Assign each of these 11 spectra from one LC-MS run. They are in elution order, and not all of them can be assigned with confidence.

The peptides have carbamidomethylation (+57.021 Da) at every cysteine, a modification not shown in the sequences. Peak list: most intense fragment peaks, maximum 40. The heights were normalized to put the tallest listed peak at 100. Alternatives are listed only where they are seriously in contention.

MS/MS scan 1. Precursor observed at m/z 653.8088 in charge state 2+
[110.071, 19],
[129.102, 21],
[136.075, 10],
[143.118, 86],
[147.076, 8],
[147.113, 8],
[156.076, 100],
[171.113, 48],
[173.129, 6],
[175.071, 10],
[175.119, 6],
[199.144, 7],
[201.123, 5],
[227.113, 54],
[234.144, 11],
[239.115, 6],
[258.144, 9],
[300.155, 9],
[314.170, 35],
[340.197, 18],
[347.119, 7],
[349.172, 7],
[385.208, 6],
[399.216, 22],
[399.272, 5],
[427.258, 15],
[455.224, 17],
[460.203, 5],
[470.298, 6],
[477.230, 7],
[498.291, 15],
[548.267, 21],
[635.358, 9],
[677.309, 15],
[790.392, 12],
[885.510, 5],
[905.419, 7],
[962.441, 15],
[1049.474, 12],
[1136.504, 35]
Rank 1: AVSSGDLEAQDSK, probability 0.99
Molecular formula: C52H87N15O24
Intensity explained: 53%
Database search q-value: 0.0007
Marked peaks:
147.113,y1
234.144,y2
349.172,y3
477.230,y4
548.267,y5
677.309,y6
790.392,y7
905.419,y8
962.441,y9
1049.474,y10
1136.504,y11
171.113,b2
258.144,b3
129.102,y1-18
460.203,y4-17
143.118,a2
147.076,SS-28 internal
175.071,SS internal
314.170,LEA internal
347.119,SSGD internal

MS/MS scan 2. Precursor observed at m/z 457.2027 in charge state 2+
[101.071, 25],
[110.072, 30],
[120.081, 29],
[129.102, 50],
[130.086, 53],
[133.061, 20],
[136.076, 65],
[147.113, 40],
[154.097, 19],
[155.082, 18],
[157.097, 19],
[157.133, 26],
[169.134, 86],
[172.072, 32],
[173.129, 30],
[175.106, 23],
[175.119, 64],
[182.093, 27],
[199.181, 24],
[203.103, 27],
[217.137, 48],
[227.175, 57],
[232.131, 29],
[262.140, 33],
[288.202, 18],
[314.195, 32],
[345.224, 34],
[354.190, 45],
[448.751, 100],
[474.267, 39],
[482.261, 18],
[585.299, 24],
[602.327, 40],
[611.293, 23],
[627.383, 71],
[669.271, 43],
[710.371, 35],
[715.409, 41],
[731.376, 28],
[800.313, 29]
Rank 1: LMDYEDK, probability 0.95
Molecular formula: C39H60N8O15S
Intensity explained: 24%
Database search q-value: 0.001
Marked peaks:
147.113,y1
262.140,y2
669.271,y5
800.313,y6
129.102,y1-18
130.086,y1-17
217.137,a2
136.076,imm(Y)

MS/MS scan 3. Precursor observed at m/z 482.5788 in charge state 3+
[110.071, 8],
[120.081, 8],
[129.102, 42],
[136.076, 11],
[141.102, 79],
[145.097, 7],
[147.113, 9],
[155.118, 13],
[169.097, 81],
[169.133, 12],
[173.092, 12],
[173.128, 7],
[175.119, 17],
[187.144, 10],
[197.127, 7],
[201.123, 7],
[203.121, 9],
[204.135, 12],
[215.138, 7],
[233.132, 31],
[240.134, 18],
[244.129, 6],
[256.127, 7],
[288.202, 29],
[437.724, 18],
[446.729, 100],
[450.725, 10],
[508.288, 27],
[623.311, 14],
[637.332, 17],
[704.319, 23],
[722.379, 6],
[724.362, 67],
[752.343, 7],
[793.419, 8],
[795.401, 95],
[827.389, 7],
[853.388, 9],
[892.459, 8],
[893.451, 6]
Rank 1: VMEYKPHDASLR, probability 0.35
Marked peaks:
175.119,y1
288.202,y2
795.401,y7
203.121,a2
110.071,imm(H)
136.076,imm(Y)

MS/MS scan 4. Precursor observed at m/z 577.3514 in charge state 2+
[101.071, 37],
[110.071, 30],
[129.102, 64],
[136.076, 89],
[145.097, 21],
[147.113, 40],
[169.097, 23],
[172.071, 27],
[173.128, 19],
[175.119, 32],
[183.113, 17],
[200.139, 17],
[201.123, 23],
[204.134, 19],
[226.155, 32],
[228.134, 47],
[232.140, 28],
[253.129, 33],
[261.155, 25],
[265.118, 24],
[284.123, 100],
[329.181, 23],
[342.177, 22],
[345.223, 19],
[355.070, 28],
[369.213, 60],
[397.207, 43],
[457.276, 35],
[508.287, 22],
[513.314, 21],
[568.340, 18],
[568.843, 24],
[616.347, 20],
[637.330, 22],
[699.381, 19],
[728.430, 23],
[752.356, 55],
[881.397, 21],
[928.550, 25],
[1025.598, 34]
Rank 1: KPTVSVIQGPK, probability 0.65
Marked peaks:
147.113,y1
728.430,y7
928.550,y9
1025.598,y10
226.155,b2
129.102,y1-18
568.340,p-18^2
101.071,imm(Q)
568.843,p-18^2+i

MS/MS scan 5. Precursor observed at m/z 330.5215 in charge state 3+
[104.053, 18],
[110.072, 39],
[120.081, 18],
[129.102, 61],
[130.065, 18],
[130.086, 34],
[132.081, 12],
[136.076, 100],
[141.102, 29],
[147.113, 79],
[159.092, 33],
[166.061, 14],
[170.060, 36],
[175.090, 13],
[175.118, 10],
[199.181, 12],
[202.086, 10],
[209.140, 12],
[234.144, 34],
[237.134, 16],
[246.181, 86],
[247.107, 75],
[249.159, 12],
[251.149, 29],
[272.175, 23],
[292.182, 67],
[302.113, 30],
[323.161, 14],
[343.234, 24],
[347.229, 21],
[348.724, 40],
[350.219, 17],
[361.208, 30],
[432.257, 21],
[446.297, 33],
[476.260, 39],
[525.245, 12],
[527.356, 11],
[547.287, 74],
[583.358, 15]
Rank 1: EYLHVLSK picked at isotope +1, probability 0.99
Molecular formula: C46H73N11O13
Intensity explained: 43%
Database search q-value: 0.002
Marked peaks:
147.113,y1
234.144,y2
347.229,y3
446.297,y4
583.358,y5
292.182,y5^2
348.724,y6^2
129.102,y1-18
130.086,y1-17
525.245,b4-18
350.219,LHV internal
110.072,imm(H)
136.076,imm(Y)

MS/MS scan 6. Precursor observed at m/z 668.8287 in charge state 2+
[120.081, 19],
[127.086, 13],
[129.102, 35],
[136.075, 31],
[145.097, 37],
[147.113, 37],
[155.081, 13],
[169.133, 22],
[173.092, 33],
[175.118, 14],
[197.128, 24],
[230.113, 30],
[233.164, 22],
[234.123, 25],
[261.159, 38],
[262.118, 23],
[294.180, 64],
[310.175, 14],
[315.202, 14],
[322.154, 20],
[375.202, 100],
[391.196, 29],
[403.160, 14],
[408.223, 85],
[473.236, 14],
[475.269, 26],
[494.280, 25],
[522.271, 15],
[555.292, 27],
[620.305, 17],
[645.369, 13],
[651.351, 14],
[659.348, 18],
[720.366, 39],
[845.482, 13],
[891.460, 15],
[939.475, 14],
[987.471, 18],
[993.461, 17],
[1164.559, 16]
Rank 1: ATSGEATVFYYK, probability 0.99
Molecular formula: C62H89N13O20
Intensity explained: 27%
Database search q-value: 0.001
Marked peaks:
147.113,y1
310.175,y2
473.236,y3
620.305,y4
891.460,y7
1164.559,y10
173.092,b2
129.102,y1-18
155.081,b2-18
145.097,a2
120.081,imm(F)
136.075,imm(Y)

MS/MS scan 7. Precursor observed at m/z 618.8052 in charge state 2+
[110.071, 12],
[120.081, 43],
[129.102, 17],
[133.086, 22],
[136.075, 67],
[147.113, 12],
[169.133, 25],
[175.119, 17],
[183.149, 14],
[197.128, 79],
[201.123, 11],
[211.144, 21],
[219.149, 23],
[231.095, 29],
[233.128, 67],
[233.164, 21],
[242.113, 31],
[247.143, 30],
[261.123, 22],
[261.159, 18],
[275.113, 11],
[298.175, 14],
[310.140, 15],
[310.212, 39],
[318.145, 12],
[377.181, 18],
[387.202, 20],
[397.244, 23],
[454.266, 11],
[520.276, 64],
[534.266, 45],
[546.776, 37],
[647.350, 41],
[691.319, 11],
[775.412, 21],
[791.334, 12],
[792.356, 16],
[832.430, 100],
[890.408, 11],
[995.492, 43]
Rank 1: SGPYGQIFRPD, probability 0.99
Molecular formula: C56H81N15O17
Intensity explained: 54%
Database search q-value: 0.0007
Marked peaks:
231.095,y2
387.202,y3
534.266,y4
647.350,y5
775.412,y6
832.430,y7
995.492,y8
546.776,y9^2
242.113,b3
233.128,PY-28 internal
233.164,IF-28 internal
261.123,PY internal
261.159,IF internal
318.145,GPY internal
120.081,imm(F)
136.075,imm(Y)

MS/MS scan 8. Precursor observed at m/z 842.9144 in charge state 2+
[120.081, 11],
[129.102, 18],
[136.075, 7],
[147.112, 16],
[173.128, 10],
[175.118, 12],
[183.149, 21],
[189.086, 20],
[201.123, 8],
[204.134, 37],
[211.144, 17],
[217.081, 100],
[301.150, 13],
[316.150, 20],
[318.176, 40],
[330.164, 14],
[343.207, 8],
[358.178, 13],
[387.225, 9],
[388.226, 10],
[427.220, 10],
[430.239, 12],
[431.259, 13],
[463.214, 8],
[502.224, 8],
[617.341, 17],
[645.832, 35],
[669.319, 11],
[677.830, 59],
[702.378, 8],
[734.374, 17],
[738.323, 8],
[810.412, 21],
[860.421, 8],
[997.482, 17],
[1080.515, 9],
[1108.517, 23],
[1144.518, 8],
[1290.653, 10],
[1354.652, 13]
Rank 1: SEVFIGNCYALSPAR picked at isotope +1, probability 0.99
Molecular formula: C74H114N20O23S
Intensity explained: 33%
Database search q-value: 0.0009
Marked peaks:
175.118,y1
343.207,y3
430.239,y4
1108.517,y10
734.374,y13^2
217.081,b2
316.150,b3
463.214,b4
189.086,a2
120.081,imm(F)
136.075,imm(Y)

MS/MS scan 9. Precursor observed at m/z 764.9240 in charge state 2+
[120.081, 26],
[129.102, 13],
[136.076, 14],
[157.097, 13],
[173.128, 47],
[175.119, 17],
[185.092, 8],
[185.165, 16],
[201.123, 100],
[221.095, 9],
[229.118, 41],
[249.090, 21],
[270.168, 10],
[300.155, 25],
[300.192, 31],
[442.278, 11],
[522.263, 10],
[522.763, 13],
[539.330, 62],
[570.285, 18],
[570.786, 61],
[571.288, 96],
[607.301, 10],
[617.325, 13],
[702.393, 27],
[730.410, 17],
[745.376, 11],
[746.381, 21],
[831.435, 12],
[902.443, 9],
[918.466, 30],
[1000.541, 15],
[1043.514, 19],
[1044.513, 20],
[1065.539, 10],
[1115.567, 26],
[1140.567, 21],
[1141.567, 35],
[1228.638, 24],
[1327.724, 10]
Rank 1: TVVIDGNVIAEEIR picked at isotope +1, probability 0.99
Molecular formula: C66H114N18O23
Intensity explained: 28%
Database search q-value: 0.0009
Marked peaks:
175.119,y1
617.325,y5
730.410,y6
1000.541,y9
1115.567,y10
1327.724,y12
201.123,b2
300.192,b3
173.128,a2

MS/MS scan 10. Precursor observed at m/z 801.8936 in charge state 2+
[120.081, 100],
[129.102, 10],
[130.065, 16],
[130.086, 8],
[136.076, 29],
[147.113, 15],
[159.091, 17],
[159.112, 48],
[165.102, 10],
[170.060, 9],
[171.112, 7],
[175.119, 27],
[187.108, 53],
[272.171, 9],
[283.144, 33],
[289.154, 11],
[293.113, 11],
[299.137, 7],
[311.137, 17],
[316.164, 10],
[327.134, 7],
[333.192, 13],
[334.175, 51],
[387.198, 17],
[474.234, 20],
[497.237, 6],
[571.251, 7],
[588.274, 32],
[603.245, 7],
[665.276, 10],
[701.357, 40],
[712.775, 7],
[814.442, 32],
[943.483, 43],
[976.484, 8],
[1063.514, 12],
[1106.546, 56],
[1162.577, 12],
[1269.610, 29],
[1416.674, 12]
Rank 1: SVFYYEILNSPDR, probability 0.99
Molecular formula: C74H107N17O23
Intensity explained: 80%
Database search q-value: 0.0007
Marked peaks:
175.119,y1
387.198,y3
474.234,y4
588.274,y5
701.357,y6
814.442,y7
943.483,y8
1106.546,y9
1269.610,y10
1416.674,y11
187.108,b2
334.175,b3
497.237,b4
571.251,y5-17
316.164,b3-18
159.112,a2
283.144,FY-28 internal
293.113,YE internal
299.137,NSP internal
311.137,FY internal
327.134,YY internal
603.245,FYYE internal
120.081,imm(F)
136.076,imm(Y)

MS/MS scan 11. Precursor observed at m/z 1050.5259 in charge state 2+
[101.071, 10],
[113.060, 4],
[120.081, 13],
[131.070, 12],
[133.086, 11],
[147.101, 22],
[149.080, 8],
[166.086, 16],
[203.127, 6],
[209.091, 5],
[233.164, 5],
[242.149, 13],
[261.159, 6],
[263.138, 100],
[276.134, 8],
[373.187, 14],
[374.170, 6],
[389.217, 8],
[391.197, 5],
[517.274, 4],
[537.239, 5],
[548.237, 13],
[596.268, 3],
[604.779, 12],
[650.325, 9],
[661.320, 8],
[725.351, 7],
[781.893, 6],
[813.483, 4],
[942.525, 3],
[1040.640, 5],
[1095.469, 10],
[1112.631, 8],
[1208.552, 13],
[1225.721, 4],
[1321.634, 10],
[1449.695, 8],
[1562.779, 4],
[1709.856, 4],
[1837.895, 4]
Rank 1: NVGHEISENDLLQLFQPF, probability 0.99
Molecular formula: C95H142N24O30
Intensity explained: 78%
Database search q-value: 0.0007
Marked peaks:
166.086,y1
263.138,y2
391.197,y3
537.239,b5
650.325,b6
1095.469,b10
548.237,b10^2
1208.552,b11
604.779,b11^2
1321.634,b12
661.320,b12^2
1449.695,b13
725.351,b13^2
1562.779,b14
781.893,b14^2
1709.856,b15
1837.895,b16
373.187,y3-18
374.170,y3-17
596.268,b11-17^2
233.164,LF-28 internal
242.149,LQ internal
261.159,LF internal
276.134,FQ internal
389.217,QLF internal
517.274,QLFQ internal
101.071,imm(Q)
120.081,imm(F)

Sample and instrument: Sample source (organism): Arabidopsis thaliana. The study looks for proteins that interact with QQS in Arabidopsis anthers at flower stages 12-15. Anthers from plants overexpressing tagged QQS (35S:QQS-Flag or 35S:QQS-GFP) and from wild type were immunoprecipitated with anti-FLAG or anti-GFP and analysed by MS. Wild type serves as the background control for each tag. Sample details: material: anthers; time: flower stage 12-15; genotype: QQS overexpression (35S:QQS-Flag); extract: anti-FLAG immunoprecipitation. Protease for the digest: trypsin. Instrument: LTQ, HCD.